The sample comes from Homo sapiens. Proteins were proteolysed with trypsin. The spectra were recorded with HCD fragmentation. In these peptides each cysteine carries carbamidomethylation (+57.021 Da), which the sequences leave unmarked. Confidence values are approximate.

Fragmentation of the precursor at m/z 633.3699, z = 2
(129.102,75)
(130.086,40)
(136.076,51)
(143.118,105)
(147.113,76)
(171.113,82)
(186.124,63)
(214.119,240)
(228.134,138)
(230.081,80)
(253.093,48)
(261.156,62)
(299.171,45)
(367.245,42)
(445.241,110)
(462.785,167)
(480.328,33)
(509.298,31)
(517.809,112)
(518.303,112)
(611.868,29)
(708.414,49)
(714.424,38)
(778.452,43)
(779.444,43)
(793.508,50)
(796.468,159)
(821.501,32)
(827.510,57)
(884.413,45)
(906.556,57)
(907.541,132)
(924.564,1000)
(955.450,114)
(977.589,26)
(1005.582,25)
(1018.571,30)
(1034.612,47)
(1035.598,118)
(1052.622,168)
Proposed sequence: (carb)-AVQPLRLPSNK
Confidence: 0.99
Molecular formula: C55H96N18O16
Monoisotopic mass: 1264.7252 Da
Matched intensity: 77%
Protein's organism: Homo sapiens
Residues the ladder does not order: A1-V2, P8-S9
Assignments: y1-H2O = 129.102, y1-NH3 = 130.086, y1 = 147.113, a2 = 186.124, b2 = 214.119, int. VQ = 228.134, y2 = 261.156, int. PLR = 367.245, y4 = 445.241, y8^2+ = 462.785, int. PLRL = 480.328, y9-H2O^2+ = 517.809, y9-NH3^2+ = 518.303, b6 = 708.414, y6 = 714.424, a7 = 793.508, b7 = 821.501, y7 = 827.510, y8-H2O = 906.556, y8-NH3 = 907.541, y8 = 924.564, a9 = 977.589, b9 = 1005.582, y9-H2O = 1034.612, y9-NH3 = 1035.598, y9 = 1052.622